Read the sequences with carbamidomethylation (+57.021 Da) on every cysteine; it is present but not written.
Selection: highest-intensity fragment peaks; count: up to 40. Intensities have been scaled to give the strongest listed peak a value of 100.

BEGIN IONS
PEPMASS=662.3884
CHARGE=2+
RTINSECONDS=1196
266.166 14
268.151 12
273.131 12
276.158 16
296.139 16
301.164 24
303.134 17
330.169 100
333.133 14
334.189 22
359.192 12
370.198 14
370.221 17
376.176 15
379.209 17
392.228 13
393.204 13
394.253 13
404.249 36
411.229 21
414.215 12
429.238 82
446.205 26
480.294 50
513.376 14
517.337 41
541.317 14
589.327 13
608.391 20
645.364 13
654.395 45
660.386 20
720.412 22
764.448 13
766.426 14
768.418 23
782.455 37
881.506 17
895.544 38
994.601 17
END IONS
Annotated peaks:
ion	m/z
y2	276.158
b3	330.169
internal-IQH	379.209
y3	404.249
b4-H2O	411.229
b4	429.238
y4	517.337
b10^2	589.327
y5	654.395
y6-H2O	764.448
y6	782.455
y7	895.544
y8	994.601
Sequence: SLEVIQHLKEK
Confidence: firm
Modified residues: none
Elemental formula: C59H102N16O18
Error: +4.9 ppm
Explained intensity: 50%
Backbone bonds with an ion: 8 of 10
Residues the ladder does not order: S1-E3

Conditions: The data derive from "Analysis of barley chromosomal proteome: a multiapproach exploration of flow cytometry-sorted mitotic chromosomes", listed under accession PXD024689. The sample was sourced from Hordeum vulgare. Sample conditions: strain: Morex. Digestion enzyme: trypsin. MS/MS acquired on maXis.